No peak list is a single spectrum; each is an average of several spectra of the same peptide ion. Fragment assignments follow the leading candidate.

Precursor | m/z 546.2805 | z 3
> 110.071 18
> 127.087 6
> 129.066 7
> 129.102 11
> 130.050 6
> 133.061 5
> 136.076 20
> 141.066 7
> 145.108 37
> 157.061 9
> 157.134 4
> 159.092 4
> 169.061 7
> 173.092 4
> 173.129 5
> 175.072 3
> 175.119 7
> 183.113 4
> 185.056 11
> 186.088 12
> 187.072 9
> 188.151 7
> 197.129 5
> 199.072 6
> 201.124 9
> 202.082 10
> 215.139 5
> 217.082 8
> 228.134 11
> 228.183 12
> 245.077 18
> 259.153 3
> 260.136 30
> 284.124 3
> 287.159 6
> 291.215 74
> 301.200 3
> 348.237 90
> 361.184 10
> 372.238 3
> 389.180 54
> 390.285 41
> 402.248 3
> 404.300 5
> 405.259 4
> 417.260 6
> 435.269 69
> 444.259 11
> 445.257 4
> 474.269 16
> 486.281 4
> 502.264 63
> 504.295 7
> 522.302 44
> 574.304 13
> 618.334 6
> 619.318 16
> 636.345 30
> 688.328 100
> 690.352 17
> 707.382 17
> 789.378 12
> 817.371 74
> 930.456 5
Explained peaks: y1 291.215, y2 348.237, y3 435.269, y4 522.302, y5 636.345, y6 707.382, b1 260.136, b2 389.180, b3 502.264, b5 688.328, b6 817.371, b7 930.456, y3-H2O 417.260, y4-H2O 504.295, y5-H2O 618.334, y5-NH3 619.318, y6-NH3 690.352, a2 361.184, a3 474.269, a6 789.378, SS-H2O internal 157.061, SS internal 175.072, AN internal 186.088, AD internal 187.072, NS internal 202.082, DE-CO internal 217.082, DE internal 245.077, whole tag 145.108
Peptide: (itraq4)-DELADEIANSSGK(itraq4) (confidence 99%)
Formula: C62[13C]6H113N17[15N]2O27 | Calculated mass: 1635.8195 Da | Order not fixed by the main ion series: A4-D5

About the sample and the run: Organism: Plasmodium falciparum. Fragmented by HCD.